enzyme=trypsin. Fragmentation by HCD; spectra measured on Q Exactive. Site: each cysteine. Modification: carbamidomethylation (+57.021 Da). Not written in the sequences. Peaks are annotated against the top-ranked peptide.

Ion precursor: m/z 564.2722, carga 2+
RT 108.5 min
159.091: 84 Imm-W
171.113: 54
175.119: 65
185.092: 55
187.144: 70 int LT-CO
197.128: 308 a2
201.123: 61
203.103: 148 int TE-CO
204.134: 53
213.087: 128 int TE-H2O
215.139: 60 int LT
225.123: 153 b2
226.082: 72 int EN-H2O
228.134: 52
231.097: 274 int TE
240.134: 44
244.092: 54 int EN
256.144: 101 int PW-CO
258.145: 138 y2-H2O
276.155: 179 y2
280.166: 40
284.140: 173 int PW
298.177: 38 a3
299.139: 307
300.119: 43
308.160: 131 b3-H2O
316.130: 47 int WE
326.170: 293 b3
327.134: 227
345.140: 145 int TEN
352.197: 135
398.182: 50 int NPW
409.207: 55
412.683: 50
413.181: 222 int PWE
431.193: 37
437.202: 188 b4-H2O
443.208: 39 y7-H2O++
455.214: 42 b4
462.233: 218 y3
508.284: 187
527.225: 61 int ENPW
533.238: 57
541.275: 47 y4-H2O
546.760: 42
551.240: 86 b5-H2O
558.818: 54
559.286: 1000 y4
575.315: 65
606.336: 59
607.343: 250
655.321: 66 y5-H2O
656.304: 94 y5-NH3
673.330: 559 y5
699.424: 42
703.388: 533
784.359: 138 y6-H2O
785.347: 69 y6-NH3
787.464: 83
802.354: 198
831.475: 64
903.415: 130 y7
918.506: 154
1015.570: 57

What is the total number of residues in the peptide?
9 amino acid residues.

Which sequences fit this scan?
[Gln->pyro-Glu]-QLTENPWEK, probability 0.99